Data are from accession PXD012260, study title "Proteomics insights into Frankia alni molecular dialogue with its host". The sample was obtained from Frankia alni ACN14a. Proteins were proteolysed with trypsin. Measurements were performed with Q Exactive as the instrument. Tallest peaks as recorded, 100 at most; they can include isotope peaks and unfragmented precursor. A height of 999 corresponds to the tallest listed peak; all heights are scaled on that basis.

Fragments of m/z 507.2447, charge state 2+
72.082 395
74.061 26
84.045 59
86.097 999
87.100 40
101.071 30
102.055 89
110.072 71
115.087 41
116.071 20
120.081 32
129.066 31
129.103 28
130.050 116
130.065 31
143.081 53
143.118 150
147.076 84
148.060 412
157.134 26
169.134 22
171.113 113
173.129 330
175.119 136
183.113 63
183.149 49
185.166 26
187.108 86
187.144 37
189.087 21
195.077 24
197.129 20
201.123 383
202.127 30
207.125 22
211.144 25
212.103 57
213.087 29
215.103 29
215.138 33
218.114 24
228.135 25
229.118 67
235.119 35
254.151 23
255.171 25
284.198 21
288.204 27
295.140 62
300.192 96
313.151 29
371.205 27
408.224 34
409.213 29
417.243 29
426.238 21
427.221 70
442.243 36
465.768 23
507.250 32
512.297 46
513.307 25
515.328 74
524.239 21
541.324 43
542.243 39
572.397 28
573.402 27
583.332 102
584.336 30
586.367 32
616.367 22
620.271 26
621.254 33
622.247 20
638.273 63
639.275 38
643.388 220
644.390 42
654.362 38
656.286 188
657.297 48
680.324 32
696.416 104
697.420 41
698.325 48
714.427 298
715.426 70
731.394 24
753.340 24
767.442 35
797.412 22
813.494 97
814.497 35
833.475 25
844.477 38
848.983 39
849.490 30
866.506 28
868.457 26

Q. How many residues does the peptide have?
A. A total of 9 residues.

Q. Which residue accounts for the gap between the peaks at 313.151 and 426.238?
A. The interval measures 113.087 and matches leucine or isoleucine (L/I), residue mass 113.084.

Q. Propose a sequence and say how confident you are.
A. NPTIDDPIE
Confidence: near certain

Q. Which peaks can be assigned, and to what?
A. 74.061 = immonium T, 84.045 = immonium E-18, 86.097 = immonium L/I, 87.100 = immonium L/I M+1, 102.055 = immonium E, 130.050 = y1-18, 148.060 = y1, 195.077 = b2-17, 212.103 = b2, 295.140 = b3-18, 313.151 = b3, 408.224 = b4-18, 426.238 = b4, 427.221 = int. PTID, 524.239 = b5-17, 542.243 = int. PTIDD, 638.273 = b6-18, 639.275 = b6-18 M+1, 656.286 = b6, 753.340 = b7
Probable co-eluting peptide: SLVAGAGGLLR (2+, m/z 507.31): 175.119 = y1, 201.123 = b2, 288.204 = y2, 300.192 = b3, 515.328 = y5, 586.367 = y6, 643.388 = y7, 714.427 = y8, 813.494 = y9